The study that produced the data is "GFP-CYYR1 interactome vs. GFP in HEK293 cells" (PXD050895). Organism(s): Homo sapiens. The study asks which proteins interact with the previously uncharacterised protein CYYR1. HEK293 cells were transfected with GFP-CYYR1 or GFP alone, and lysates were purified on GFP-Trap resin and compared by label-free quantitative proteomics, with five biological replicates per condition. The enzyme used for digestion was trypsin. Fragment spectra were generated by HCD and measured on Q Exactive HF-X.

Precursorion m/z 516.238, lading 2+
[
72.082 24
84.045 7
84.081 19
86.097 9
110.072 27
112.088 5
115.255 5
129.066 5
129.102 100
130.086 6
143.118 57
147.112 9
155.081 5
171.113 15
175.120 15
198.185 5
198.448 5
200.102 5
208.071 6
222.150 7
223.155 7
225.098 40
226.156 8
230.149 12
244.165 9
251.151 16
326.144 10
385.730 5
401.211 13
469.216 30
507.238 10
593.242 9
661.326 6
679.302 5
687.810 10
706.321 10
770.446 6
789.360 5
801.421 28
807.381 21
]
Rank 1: SHTLSGGCGGR (0.90)
Bond coverage: 4 of 10; Protein's organism: Homo sapiens; Order not shown by the fragments: S1-H2, S5-G10
Labelled peaks: 86.10 [imm(L/I)]; 110.07 [imm(H)]; 112.09 [imm(R-NH3)]; 175.12 [y1]; 225.10 [b2]; 326.14 [b3]; 507.24 [precursor-H2O++]; 593.24 [y7]; 706.32 [y8]; 789.36 [y9-H2O]; 807.38 [y9]